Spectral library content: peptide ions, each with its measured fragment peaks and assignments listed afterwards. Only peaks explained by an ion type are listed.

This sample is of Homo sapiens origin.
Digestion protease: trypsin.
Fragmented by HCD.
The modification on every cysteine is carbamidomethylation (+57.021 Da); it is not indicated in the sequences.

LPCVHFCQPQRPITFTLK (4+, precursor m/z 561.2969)
710.698 (1000) y17^3 iso1
710.365 (655) y17^3
533.276 (569) y17^4 iso1
120.081 (472) imm. F
533.525 (435) y17^4 iso2
533.024 (365) y17^4
147.113 (291) y1
600.858 (237) y10^2
129.102 (214) y1-H2O
130.086 (202) y1-NH3
678.012 (198) y16^3
818.939 (175) y13^2 iso1
886.967 (158) y14^2
818.437 (157) y13^2
110.072 (147) imm. H
745.403 (107) y12^2 iso1
744.900 (101) y12^2
357.159 (99) internal-PCV
591.979 (98) y14^3 iso1
494.216 (88) internal-PCVH
260.196 (81) y2
183.149 (73) a2
591.644 (61) y14^3
101.071 (57) imm. Q
664.885 (51) y11^2
How sure: very high